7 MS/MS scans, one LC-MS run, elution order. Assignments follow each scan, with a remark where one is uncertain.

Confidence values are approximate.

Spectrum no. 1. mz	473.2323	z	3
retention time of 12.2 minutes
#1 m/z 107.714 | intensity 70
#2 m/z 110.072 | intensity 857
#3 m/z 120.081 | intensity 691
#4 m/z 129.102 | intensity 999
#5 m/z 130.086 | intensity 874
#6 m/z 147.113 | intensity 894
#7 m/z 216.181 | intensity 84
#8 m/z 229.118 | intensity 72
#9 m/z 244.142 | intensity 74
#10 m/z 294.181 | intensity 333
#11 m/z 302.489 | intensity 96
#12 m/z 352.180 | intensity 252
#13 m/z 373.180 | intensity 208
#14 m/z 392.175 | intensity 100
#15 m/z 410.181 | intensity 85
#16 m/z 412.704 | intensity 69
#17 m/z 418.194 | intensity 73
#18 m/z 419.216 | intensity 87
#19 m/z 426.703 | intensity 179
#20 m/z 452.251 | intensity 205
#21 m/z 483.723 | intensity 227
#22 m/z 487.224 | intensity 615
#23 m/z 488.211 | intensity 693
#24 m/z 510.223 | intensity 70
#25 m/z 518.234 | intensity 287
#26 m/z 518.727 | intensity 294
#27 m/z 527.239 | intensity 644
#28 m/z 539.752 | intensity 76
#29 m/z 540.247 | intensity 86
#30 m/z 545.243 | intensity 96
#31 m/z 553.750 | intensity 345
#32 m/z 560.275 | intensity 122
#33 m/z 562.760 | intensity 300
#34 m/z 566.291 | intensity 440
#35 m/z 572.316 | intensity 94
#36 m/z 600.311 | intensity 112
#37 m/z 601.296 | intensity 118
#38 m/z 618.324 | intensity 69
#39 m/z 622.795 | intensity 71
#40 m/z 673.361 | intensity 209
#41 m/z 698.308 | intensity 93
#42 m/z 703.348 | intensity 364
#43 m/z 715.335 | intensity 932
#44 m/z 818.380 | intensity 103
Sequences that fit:
1. RSENIN[Deamidated]HNSAFK	0.85
2. RSEN[Deamidated]INHNSAFK	0.15
Cleavages seen: 10 of 11
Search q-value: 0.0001
Taxon: Homo sapiens
Neutral mass: 1416.675 Da
Annotation (first sequence):
129.102 → y1-18
715.335 → b6
147.113 → y1
130.086 → y1-17
110.072 → immonium H
120.081 → immonium F
527.239 → b9^2+
487.224 → b4
566.291 → y5
703.348 → y6
553.750 → b10-18^2+
294.181 → y2
562.760 → b10^2+
518.727 → b9-17^2+
518.234 → b9-18^2+
352.180 → y6^2+
483.723 → b8^2+
373.180 → b3
452.251 → y4
426.703 → b7^2+
600.311 → b5
818.380 → y7
572.316 → a5
698.308 → b6-17
410.181 → internal-HNSA
244.142 → b2
418.194 → b7-17^2+
229.118 → internal-IN[Deamidated]

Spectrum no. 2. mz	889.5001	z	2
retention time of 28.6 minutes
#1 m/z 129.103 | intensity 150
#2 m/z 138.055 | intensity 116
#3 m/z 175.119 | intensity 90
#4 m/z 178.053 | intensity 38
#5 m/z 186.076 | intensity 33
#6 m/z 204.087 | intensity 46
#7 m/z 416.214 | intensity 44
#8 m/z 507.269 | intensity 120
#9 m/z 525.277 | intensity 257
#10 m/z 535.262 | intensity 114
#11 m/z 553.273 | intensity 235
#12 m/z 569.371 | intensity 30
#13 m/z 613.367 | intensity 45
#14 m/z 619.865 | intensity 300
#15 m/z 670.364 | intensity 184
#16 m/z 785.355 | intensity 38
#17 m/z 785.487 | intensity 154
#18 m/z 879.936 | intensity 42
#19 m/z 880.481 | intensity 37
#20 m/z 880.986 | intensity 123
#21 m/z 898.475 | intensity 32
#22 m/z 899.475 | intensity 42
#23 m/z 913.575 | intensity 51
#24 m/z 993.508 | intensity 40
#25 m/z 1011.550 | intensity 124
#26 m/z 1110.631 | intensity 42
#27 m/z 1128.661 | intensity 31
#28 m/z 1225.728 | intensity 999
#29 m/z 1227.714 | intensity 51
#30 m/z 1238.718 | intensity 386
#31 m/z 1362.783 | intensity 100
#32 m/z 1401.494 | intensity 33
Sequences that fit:
1. SINTHPSQKPLSITVR	0.90
Cleavages seen: 5 of 15
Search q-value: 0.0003
Taxon: Homo sapiens
Neutral mass: 1776.986 Da
Annotation:
1225.728 → y11
525.277 → a5
553.273 → b5
785.487 → y7
880.986 → precursor-17^2+
535.262 → b5-18
1362.783 → y12
175.119 → y1
913.575 → y8
613.367 → y11^2+
416.214 → b4
993.508 → b9

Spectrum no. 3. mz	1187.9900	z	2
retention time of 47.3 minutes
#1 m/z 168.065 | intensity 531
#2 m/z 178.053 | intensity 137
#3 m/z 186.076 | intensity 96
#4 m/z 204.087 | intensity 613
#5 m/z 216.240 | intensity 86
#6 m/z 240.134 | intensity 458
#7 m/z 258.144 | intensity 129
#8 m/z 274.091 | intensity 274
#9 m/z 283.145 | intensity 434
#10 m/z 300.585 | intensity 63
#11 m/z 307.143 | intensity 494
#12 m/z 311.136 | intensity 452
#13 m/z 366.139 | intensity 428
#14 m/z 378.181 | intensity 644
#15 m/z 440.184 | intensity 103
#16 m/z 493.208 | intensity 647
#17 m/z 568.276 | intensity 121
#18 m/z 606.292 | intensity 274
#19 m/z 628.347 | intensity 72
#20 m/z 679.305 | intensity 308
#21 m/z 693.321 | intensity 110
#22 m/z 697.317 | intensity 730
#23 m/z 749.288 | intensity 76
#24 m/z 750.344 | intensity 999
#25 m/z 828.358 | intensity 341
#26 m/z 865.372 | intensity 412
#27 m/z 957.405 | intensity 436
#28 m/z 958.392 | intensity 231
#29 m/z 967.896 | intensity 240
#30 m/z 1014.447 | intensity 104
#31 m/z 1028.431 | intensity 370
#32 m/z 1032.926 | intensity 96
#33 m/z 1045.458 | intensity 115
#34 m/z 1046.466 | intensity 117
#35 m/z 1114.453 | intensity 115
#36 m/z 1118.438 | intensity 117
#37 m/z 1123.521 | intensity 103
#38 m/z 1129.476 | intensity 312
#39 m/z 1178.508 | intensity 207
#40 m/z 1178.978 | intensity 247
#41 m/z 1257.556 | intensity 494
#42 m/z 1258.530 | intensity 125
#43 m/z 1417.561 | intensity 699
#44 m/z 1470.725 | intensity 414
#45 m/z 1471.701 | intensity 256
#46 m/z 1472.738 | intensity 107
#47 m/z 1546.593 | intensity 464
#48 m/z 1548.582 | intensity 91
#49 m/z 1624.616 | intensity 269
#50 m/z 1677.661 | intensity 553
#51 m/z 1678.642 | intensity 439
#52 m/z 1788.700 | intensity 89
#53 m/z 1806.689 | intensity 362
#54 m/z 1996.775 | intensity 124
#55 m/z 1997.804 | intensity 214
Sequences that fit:
1. FYEKEMEC[Carbamidomethyl]AGTYDGSIDAC[Carbamidomethyl]K at M+1	0.99
Cleavages seen: 17 of 19
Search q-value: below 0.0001
Taxon: Homo sapiens
Neutral mass: 2373.965 Da (M+1 peak)
Annotation:
750.344 → y7
697.317 → b5
1417.561 → y13
493.208 → y4
378.181 → y3
1677.661 → y15
307.143 → y2
1257.556 → y12
1546.593 → y14
240.134 → internal-EK-18
311.136 → b2
957.405 → b7
283.145 → a2
865.372 → y8
1028.431 → y9
1806.689 → y16
828.358 → b6
1129.476 → y10
679.305 → b5-18
606.292 → y5
1624.616 → b13
1178.978 → precursor-17^2+
967.896 → y17^2+
258.144 → internal-EK
1996.775 → b17
568.276 → b4
1114.453 → b19^2+
693.321 → y6
440.184 → b3
1788.700 → y16-18

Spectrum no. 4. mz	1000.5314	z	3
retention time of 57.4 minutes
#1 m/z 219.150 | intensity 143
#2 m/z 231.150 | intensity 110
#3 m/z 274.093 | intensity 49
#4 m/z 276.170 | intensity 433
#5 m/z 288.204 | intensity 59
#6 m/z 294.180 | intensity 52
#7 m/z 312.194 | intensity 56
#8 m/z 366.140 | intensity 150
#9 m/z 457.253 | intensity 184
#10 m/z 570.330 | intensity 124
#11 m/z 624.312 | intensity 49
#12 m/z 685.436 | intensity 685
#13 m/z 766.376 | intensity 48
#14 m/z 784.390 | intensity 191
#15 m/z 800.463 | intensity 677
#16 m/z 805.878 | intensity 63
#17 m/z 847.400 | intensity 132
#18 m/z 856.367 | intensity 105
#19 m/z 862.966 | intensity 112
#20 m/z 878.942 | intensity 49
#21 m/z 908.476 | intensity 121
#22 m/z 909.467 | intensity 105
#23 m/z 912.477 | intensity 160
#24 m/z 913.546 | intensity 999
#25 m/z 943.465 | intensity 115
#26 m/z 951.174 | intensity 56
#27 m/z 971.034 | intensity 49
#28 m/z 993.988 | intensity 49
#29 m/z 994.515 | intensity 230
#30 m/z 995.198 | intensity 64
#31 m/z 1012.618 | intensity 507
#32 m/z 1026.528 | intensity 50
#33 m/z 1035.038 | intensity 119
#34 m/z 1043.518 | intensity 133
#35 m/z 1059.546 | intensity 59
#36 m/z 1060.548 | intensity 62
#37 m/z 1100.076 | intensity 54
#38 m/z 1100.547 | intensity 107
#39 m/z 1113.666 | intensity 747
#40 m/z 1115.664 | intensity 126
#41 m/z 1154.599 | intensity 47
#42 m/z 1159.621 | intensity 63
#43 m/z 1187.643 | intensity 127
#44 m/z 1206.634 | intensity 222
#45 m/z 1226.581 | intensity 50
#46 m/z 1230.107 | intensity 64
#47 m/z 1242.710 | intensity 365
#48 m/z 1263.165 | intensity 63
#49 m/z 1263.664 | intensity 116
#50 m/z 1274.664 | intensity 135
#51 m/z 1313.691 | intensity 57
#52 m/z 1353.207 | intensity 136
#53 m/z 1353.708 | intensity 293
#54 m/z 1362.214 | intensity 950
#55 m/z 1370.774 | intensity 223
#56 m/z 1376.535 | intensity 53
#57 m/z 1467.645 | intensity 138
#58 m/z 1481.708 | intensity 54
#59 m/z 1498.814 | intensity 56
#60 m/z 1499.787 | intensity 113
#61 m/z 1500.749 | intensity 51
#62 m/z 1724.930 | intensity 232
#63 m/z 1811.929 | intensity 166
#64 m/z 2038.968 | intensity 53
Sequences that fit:
1. FKPTLSQ[Deamidated]QQKSPEQQETVLDGNLIIR at M+1	0.90
Cleavages seen: 17 of 25
Taxon: Homo sapiens
Neutral mass: 2998.572 Da (M+1 peak)
Annotation:
913.546 → y8
1362.214 → y24^2+
1113.666 → y10
685.436 → y6
800.463 → y7
1012.618 → y9
276.170 → b2
1242.710 → y11
1353.708 → b12-18
1724.930 → y15
994.515 → precursor-17^3+
1370.774 → y12
1206.634 → y21^2+
457.253 → b4-17
1811.929 → y16
1353.207 → y24-18^2+
1274.664 → b11
1043.518 → b18^2+
1187.643 → b10
570.330 → b5-17
908.476 → y24^3+
1263.664 → y22^2+ isotope
943.465 → b16^2+
1499.787 → precursor^2+
862.966 → y15^2+
1263.165 → y22^2+
1060.548 → b9 isotope
288.204 → y2
1059.546 → b9
1313.691 → y23^2+
1498.814 → y13
312.194 → internal-PTL
951.174 → y25^3+
1100.076 → b19^2+
294.180 → b5^2+
1500.749 → b13
993.988 → b17^2+
878.942 → b15^2+
1154.599 → y20-17^2+

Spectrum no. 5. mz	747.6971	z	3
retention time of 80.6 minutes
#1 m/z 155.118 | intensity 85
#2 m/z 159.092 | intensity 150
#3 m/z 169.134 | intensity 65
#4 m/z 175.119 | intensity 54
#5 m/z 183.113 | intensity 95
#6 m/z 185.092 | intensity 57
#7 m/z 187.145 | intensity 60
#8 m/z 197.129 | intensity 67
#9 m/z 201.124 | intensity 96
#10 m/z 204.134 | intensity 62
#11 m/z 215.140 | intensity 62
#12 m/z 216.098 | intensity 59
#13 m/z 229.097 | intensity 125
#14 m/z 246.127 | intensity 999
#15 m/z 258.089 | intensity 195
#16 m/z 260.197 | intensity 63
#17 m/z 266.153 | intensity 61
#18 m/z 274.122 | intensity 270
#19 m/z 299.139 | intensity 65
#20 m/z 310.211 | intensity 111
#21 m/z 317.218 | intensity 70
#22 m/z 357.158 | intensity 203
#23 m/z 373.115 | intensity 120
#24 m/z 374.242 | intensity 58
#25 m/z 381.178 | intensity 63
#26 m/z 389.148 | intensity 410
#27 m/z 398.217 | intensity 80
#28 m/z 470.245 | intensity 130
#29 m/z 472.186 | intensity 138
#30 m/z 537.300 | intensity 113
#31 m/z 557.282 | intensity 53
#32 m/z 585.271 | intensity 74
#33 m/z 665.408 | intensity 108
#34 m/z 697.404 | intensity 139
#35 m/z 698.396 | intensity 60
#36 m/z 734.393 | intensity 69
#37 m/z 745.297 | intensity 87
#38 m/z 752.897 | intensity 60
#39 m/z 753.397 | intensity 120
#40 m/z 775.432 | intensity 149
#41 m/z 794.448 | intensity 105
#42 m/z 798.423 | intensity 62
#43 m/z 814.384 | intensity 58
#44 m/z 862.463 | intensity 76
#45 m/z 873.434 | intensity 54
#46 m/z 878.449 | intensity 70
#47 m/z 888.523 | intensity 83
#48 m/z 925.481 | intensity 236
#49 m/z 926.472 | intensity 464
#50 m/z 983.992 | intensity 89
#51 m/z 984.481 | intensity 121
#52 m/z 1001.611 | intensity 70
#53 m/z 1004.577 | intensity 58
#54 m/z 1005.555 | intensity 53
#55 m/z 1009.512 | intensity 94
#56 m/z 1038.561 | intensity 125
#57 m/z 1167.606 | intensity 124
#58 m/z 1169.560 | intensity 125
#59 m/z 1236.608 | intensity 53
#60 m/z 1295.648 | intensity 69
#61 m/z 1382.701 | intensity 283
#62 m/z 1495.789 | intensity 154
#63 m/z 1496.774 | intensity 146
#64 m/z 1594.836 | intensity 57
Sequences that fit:
1. C[Carbamidomethyl]LDPC[Carbamidomethyl]VISQEIMEKYNIK at M+1	0.99
Cleavages seen: 14 of 17
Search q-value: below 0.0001
Taxon: Homo sapiens
Neutral mass: 2240.069 Da (M+1 peak)
Annotation:
246.127 → a2
926.472 → y15^2+
389.148 → b3
1382.701 → y11
274.122 → b2
925.481 → y7
357.158 → internal-PC[Carbamidomethyl]V
258.089 → internal-PC[Carbamidomethyl]
1495.789 → y12
472.186 → internal-DPC[Carbamidomethyl]V
470.245 → internal-PC[Carbamidomethyl]VI
1038.561 → y8
1167.606 → y9
373.115 → internal-DPC[Carbamidomethyl]
537.300 → y4
665.408 → y5
794.448 → y6
201.124 → internal-IS
183.113 → internal-IS-18
983.992 → y16^2+
745.297 → b6
1295.648 → y10
260.197 → y2
216.098 → internal-SQ
374.242 → y3
1594.836 → y13

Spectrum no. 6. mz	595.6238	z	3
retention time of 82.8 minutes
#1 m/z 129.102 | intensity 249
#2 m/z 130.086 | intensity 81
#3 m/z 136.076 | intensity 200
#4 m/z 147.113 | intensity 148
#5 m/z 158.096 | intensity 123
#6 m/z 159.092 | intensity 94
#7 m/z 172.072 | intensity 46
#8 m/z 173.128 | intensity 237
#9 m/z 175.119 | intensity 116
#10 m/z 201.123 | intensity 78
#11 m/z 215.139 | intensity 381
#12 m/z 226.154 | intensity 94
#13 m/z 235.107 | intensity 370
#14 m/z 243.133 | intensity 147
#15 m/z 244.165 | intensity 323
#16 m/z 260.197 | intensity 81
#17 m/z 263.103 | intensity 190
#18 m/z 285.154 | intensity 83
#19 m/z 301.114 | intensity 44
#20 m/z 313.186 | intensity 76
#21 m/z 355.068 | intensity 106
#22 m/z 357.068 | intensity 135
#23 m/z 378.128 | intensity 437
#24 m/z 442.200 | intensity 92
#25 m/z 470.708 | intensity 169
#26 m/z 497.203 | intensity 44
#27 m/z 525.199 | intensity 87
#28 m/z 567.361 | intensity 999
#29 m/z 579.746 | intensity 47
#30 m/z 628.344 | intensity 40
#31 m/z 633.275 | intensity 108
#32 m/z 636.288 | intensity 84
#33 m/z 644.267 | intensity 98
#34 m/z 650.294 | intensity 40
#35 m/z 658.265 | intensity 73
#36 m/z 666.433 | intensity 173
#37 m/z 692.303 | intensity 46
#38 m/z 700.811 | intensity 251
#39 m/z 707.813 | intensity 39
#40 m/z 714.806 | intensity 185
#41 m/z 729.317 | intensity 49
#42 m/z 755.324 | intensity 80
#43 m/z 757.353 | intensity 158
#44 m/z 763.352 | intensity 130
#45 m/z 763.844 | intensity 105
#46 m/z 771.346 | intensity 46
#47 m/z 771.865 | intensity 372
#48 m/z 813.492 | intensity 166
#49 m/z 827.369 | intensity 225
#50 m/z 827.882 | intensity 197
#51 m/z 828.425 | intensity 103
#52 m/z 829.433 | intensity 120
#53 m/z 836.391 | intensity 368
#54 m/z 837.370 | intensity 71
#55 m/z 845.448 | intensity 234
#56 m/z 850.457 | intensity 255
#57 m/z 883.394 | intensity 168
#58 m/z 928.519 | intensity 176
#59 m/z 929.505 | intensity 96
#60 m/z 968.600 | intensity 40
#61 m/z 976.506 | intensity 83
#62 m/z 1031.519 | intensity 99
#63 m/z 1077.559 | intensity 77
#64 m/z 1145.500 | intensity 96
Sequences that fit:
1. IEGNLIFDPNNYLPK, carrying a calcium ion in place of two protons (+37.947 Da) at an undetermined site	0.40
Neutral mass: 1783.850 Da
Annotation:
215.139 → a2
771.865 → y13^2+
836.391 → y14^2+
244.165 → y2
129.102 → y1-18
845.448 → y7
136.076 → immonium Y
147.113 → y1
243.133 → b2
763.352 → y13-17^2+
828.425 → y7-17
1145.500 → y9
226.154 → y2-18
285.154 → internal-GNL
130.086 → y1-17
301.114 → internal-EGN

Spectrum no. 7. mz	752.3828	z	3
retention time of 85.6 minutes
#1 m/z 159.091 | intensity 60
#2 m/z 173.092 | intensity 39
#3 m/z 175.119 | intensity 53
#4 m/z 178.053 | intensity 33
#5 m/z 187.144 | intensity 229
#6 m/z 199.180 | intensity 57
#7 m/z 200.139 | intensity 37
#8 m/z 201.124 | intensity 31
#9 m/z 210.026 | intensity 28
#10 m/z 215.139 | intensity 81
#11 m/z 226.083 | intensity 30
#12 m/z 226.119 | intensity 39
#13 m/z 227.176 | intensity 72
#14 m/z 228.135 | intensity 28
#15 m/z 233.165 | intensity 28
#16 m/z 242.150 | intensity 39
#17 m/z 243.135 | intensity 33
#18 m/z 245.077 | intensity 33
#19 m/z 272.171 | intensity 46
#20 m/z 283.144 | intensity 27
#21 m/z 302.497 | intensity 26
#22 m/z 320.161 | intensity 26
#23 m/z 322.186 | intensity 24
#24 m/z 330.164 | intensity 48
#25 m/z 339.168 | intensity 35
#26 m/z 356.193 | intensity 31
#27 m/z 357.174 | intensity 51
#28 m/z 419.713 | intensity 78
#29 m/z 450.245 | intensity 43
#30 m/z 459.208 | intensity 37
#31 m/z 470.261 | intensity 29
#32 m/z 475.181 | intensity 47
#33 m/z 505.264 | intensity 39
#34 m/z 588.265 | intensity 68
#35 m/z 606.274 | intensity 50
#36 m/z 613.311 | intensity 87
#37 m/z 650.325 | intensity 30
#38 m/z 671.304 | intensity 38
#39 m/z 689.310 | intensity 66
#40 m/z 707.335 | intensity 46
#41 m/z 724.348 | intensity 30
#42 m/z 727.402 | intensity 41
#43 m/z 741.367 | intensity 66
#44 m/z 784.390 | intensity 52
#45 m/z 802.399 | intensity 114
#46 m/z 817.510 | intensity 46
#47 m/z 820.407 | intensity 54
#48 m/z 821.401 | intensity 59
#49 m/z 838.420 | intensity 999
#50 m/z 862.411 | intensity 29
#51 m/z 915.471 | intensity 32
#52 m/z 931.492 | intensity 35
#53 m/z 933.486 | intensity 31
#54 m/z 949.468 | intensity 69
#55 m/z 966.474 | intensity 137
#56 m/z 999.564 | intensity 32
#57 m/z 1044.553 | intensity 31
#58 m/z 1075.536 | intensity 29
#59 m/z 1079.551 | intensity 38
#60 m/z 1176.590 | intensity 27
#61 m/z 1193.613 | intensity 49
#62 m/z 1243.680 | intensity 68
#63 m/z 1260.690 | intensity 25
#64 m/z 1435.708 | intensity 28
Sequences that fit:
1. TLDEFTIIQ[Deamidated]NLQPQYQFR	0.80
2. TLDEFTIIQNLQPQYQFR at M+1	0.10
3. TLDEFTIIQN[Deamidated]LQPQYQFR	0.05
Taxon: Homo sapiens
Neutral mass: 2254.127 Da
Annotation (first sequence):
838.420 → y6
187.144 → a2
966.474 → y7
802.399 → b7-18
613.311 → y4
215.139 → b2
419.713 → y6^2+
227.176 → internal-II
949.468 → y7-17
588.265 → b5-18
689.310 → b6-18
741.367 → y5
821.401 → y6-17
199.180 → internal-II-28
820.407 → b7
175.119 → y1
357.174 → internal-IQ[Deamidated]N
606.274 → b5
1193.613 → y9
330.164 → b3
707.335 → b6
450.245 → y3
242.150 → internal-LQ
226.119 → internal-QP
1079.551 → y8
200.139 → internal-NL-28
459.208 → b4
245.077 → internal-DE
243.135 → internal-IQ[Deamidated]
915.471 → b8-18
356.193 → internal-NLQ
933.486 → b8
724.348 → y5-17
470.261 → internal-IIQ[Deamidated]N
1435.708 → y11
228.135 → internal-NL
1176.590 → b10
322.186 → y2

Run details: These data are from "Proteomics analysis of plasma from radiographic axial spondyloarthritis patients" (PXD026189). The sample comes from Homo sapiens. Plasma proteomics of biologic-naive axial spondyloarthritis patients before and during treatment with the TNF inhibitor adalimumab, sampled at baseline, day 3-5, week 2 and week 14. Patients were classified as responders or non-responders by ASAS20 at week 14 to find markers of treatment effect and response. The peptides come from proteins digested with trypsin. Spectra from Q Exactive HF.